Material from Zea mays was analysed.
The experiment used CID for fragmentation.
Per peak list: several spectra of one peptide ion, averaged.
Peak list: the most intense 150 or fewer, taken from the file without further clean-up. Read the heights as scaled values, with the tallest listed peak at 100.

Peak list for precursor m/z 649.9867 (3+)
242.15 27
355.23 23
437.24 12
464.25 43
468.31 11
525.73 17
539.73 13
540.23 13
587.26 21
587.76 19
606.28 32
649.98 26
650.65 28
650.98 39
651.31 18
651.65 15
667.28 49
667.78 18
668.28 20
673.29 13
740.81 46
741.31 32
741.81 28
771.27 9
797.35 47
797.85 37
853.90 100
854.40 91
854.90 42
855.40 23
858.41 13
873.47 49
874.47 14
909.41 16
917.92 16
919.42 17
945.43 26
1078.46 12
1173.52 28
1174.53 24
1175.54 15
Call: LQLLFC(cam)PMSEQHPGYK (prob. 99%)
Modifications: carbamidomethylation on C6
Molecular formula: C88H134N22O24S2
Calculated mass: 1946.9383 Da
Fragment matches: 242.15: b2, 355.23: b3, 464.25: y4, 468.31: b4, 587.26: y10^2, 587.76: y10^2 M+1, 649.98: precursor^3, 667.28: y11^2, 667.78: y11^2 M+1, 668.28: y11^2 M+2, 740.81: y12^2, 741.31: y12^2 M+1, 741.81: y12^2 M+2, 797.35: y13^2, 797.85: y13^2 M+1, 853.90: y14^2, 854.40: y14^2 M+1, 854.90: y14^2 M+2, 855.40: y14^2 M+3, 858.41: y7, 909.41: y15-17^2, 917.92: y15^2, 945.43: y8, 1173.52: y10, 1174.53: y10 M+1, 1175.54: y10 M+2